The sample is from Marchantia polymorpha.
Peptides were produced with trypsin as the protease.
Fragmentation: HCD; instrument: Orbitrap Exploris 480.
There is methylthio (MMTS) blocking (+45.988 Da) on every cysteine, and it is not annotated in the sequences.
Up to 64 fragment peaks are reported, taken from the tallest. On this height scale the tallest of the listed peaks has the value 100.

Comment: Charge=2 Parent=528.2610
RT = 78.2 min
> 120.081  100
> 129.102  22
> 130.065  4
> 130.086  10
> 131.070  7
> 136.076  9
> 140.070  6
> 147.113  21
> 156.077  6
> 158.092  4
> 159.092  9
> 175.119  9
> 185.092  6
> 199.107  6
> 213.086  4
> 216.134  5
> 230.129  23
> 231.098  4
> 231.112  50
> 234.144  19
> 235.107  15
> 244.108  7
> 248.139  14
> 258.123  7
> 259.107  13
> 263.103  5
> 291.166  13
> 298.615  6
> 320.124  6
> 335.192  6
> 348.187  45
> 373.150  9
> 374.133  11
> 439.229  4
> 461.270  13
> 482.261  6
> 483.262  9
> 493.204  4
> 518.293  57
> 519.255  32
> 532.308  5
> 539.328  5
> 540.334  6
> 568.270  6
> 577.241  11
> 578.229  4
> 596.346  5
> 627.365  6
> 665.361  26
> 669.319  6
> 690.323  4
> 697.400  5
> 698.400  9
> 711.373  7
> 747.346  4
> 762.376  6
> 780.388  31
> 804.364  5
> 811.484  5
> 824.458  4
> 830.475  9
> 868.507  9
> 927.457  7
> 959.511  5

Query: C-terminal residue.
Residue: lysine (K).

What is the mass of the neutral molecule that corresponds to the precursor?
With 1.00728 as the proton mass, (m/z − 1.00728) × 2 = 1054.507 Da.

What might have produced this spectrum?
QFDFGLGGSK
Chance of being right: 99%

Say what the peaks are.
120.081	imm(F)
129.102	y1-H2O
130.086	y1-NH3
147.113	y1
216.134	y2-H2O
234.144	y2
235.107	internal-FD-CO
248.139	a2
258.123	b2-H2O
259.107	b2-NH3
263.103	internal-FD
291.166	y3
320.124	internal-DFG
348.187	y4
373.150	b3-H2O
374.133	b3-NH3
461.270	y5
518.293	y6
519.255	prec-H2O^2
577.241	b5-H2O
578.229	b5-NH3
665.361	y7
690.323	b6-H2O
747.346	b7-H2O
762.376	y8-H2O
780.388	y8
804.364	b8-H2O
927.457	y9

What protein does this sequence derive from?
Uncharacterized protein (AXG93_891s1010, A0A176VLT1), residues 19 to 28; number of other genes with the same peptide: 1.

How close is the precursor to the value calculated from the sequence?
-0.9 ppm, based on a calculated m/z of 528.2615.

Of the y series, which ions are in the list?
y1, y2, y3, y4, y5, y6, y7, y8 and y9.